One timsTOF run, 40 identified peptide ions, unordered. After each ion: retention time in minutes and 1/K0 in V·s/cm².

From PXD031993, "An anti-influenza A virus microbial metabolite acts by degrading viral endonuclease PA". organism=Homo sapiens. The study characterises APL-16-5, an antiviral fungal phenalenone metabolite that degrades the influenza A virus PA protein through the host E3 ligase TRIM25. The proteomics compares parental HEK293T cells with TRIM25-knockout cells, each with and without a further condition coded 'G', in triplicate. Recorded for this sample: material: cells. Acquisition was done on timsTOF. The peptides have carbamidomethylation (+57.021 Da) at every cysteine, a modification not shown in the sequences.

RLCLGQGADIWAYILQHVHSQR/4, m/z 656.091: 78.1 min, 1/K0 0.928
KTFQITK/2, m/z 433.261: 10.7 min, 1/K0 0.777
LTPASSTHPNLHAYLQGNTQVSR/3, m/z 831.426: 31.8 min, 1/K0 1.018
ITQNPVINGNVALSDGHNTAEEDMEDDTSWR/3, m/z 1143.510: 53.4 min, 1/K0 1.097
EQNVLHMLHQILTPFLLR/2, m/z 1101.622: 88.9 min, 1/K0 1.316
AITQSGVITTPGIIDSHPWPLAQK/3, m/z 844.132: 66.2 min, 1/K0 1.122
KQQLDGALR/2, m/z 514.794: 10.1 min, 1/K0 0.860
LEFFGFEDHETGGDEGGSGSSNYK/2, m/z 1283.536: 54.9 min, 1/K0 1.276
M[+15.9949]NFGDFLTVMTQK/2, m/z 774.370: 75.1 min, 1/K0 1.035
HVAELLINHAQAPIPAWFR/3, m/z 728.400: 67.7 min, 1/K0 0.985
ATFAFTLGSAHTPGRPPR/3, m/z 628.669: 38.8 min, 1/K0 0.912
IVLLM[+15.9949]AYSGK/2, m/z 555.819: 56.5 min, 1/K0 0.895
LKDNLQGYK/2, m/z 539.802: 11.4 min, 1/K0 0.892
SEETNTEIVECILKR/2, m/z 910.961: 53.7 min, 1/K0 1.187
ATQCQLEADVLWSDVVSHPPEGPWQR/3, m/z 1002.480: 78.4 min, 1/K0 1.042
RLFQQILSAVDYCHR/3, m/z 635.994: 56.8 min, 1/K0 0.903
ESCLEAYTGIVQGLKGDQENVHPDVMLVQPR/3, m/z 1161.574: 69.7 min, 1/K0 1.212
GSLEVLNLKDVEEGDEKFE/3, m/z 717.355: 60.1 min, 1/K0 0.901
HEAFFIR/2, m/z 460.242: 28.9 min, 1/K0 0.852
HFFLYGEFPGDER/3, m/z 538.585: 58.0 min, 1/K0 0.778
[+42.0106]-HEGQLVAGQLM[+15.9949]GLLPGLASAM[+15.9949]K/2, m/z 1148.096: 85.1 min, 1/K0 1.282
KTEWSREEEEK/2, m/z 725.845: 7.1 min, 1/K0 1.000
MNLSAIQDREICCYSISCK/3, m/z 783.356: 48.6 min, 1/K0 0.931
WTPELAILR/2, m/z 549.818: 65.9 min, 1/K0 0.879
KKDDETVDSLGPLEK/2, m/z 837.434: 23.9 min, 1/K0 1.049
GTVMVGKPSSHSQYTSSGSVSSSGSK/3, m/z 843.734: 11.3 min, 1/K0 0.986
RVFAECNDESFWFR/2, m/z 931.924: 55.3 min, 1/K0 1.138
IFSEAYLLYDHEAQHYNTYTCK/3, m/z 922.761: 51.9 min, 1/K0 1.068
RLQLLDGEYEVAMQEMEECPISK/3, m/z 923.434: 72.7 min, 1/K0 1.010
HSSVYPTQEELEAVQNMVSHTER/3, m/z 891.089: 61.5 min, 1/K0 1.093
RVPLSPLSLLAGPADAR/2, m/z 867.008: 70.7 min, 1/K0 1.132
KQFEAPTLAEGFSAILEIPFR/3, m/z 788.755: 88.8 min, 1/K0 0.924
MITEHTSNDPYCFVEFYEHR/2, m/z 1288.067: 55.8 min, 1/K0 1.319
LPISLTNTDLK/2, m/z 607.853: 50.3 min, 1/K0 0.970
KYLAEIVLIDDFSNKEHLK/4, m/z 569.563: 59.0 min, 1/K0 0.847
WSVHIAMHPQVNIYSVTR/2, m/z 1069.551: 54.9 min, 1/K0 1.266
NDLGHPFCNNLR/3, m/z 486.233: 27.1 min, 1/K0 0.780
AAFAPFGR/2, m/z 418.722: 38.0 min, 1/K0 0.775
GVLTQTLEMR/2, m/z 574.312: 43.9 min, 1/K0 0.909
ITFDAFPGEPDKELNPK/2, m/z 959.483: 52.2 min, 1/K0 1.181